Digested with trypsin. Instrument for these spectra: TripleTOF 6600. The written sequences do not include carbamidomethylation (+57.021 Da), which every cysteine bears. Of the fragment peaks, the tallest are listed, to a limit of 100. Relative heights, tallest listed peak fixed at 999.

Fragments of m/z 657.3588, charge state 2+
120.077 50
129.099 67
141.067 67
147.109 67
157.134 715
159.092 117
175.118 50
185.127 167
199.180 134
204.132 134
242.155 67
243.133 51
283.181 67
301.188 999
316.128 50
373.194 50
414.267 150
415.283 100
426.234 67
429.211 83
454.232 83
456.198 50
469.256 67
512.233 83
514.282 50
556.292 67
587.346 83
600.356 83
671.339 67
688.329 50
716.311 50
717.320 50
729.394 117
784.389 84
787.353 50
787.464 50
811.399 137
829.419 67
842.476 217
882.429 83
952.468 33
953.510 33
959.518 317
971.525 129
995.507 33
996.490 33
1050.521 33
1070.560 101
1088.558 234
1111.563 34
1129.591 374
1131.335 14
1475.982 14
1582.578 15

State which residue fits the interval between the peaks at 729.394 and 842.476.
Gap: 113.082 | Match: leucine or isoleucine (L/I) | Residue mass: 113.084

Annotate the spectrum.
204.132 (y2), 301.188 (y3), 414.267 (y4), 600.356 (y5), 729.394 (y6), 842.476 (y7), 971.525 (y8), 1129.591 (y10), 185.127 (b2), 953.510 (y8-H2O), 1111.563 (y10-H2O), 556.292 (y10-H2O++), 454.232 (b5-H2O), 882.429 (b8-H2O), 995.507 (b9-H2O), 157.134 (a2), 243.133 (int. EI), 316.128 (int. EW), 429.211 (int. IEW), 159.092 (imm(W))

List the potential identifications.
AIGTEIEWLPGK (confidence 99%)

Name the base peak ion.
Identity of m/z 301.188: y3 - the last 3 residues (PGK), charge 1+.

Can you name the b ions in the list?
b2.

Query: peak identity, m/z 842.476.
Identity of m/z 842.476: y7 - the last 7 residues (IEWLPGK), charge 1+.

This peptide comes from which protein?
Nucleosome assembly protein 13-like isoform X1 (LOC101507451, A0A1S2XGL0), residues 211 to 222.